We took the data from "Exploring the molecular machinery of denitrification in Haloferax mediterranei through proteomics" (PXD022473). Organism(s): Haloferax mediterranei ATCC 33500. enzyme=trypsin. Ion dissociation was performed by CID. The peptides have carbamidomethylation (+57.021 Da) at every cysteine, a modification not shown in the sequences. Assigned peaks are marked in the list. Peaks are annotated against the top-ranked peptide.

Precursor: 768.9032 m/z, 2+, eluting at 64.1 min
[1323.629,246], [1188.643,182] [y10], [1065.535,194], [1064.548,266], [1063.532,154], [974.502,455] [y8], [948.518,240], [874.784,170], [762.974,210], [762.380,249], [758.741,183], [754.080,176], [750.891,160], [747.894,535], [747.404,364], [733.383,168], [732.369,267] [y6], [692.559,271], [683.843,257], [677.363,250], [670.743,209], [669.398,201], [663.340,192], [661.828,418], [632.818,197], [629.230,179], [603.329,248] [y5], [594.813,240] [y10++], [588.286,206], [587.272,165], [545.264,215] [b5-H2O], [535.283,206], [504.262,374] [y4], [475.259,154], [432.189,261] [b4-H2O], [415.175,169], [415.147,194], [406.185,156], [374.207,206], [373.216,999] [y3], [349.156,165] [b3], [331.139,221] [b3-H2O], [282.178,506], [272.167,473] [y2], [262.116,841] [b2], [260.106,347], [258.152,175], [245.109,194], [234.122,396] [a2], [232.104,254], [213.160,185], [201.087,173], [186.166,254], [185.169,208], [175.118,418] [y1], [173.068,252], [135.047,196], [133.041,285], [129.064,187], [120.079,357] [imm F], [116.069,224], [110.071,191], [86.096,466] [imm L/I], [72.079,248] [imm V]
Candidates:
* FNSTIAK[Carbamyl]EVMTPR 0.90
Modifications: carbamylation on K7
Formula: C66H109N19O21S
Monoisotopic mass: 1535.7766 Da
Precursor error: +9.9 ppm
Matched intensity: 39%
Precursor neutral mass: 1535.792 Da